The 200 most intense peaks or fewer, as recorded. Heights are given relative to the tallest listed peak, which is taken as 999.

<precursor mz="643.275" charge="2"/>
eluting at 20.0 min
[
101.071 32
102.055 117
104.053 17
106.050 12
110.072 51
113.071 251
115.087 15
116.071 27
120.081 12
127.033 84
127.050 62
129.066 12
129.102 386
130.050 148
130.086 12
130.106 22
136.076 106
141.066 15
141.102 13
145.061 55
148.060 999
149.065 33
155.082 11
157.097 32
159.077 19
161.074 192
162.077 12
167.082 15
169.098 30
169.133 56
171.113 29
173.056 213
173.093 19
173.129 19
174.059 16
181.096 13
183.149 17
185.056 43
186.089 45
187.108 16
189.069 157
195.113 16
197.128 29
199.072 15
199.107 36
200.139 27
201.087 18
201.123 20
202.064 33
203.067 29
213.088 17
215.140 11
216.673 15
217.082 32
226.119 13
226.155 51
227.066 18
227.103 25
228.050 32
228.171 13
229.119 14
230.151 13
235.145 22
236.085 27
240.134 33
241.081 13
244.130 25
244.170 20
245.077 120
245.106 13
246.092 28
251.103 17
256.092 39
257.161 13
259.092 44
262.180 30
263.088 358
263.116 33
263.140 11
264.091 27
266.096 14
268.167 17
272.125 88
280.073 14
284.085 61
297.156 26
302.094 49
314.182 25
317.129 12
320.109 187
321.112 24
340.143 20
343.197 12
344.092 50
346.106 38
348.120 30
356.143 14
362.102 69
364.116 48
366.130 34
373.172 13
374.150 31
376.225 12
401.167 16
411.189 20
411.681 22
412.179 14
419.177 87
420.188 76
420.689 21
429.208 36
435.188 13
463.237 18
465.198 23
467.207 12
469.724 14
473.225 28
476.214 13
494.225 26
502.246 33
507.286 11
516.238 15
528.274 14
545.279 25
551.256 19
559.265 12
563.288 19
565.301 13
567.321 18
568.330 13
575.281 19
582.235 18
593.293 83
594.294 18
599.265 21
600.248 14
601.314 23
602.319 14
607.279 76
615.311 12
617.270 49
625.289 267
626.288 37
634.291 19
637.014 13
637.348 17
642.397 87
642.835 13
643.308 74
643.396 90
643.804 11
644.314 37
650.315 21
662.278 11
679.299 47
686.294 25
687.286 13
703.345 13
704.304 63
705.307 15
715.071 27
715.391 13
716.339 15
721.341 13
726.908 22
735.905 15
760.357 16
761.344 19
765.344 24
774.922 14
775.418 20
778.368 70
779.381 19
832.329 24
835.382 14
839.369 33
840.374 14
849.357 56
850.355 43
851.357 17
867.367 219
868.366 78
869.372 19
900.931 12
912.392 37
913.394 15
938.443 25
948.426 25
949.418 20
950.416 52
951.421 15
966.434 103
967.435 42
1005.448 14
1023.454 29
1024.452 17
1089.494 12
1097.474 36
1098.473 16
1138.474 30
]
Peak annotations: imm. Q 101.071, imm. E 102.055, imm. M 104.053, int(VG-CO) 129.102, y1-H2O+ 130.050, int(VG-CO) isotope 130.106, imm. Y 136.076, int(GD-CO) 145.061, y1+ 148.060, y1+ isotope 149.065, int(VG) 157.097, a2+ 161.074, a2+ isotope 162.077, int(GD) 173.056, int(GD) isotope 174.059, int(DS-H2O) 185.056, int(GQ) 186.089, b2+ 189.069, int(DS) 203.067, int(YV-CO) 235.145, int(KD) 244.130, y2-H2O+ 245.077, b3+ 246.092, int(SY) 251.103, int(QK) 257.161, y2+ 263.088, int(YV) 263.140, y2+ isotope 264.091, int(VGD) 272.125, y3-H2O+ 302.094, int(GQK) 314.182, int(MGQ) 317.129, y3+ 320.109, y3+ isotope 321.112, int(DSY-H2O) 348.120, b4-H2O+ 356.143, int(DSY) 366.130, b4+ 374.150, y4-H2O+ 401.167, y4+ 419.177, int(GQKD) 429.208, int(YVGD) 435.188, int(DSYV) 465.198, int(KDSY) 494.225, b5+ 502.246, y5+ 582.235, b6-H2O+ 599.265, b6-NH3+ 600.248, b6+ 617.270, b7-H2O+ 686.294, b7+ 704.304, b7+ isotope 705.307, a8+ 839.369, a8+ isotope 840.374, b8-H2O+ 849.357, b8-H2O+ isotope 850.355, b8-H2O+ 2nd isotope 851.357, b8+ 867.367, b8+ isotope 868.366, b8+ 2nd isotope 869.372, y8+ 912.392, y8+ isotope 913.394, a9+ 938.443, b9-H2O+ 948.426, b9+ 966.434, b9+ isotope 967.435, b10-H2O+ 1005.448, b10+ 1023.454, b10+ isotope 1024.452, y10+ 1097.474, y10+ isotope 1098.473, b11+ 1138.474
Best hit: GMGQKDSYVGDE
Confidence in the match: very strong
Molecular formula: C52H80N14O22S; Intensity explained: 58%; Cleavages seen: 10 of 11; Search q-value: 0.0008; Neutral mass: 1284.535 Da

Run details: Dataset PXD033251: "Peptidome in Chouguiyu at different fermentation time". The specimen is from Siniperca chuatsi. The study profiles the peptidome of Chouguiyu, a traditional fermented mandarin fish, after 0, 4 and 8 days of fermentation, with three samples per time point. It aims to identify ACE inhibitory peptides, their precursor proteins, and the microbes whose proteases may form them. Sample conditions: material: fermented fish (Chouguiyu); treatment: spontaneous fermentation; time: 8 days fermentation; extract: peptide extract (0.01 M HCl, ethanol deproteinised). The analysis was done without digesting the sample with a protease. Measured on Q Exactive HF (HCD).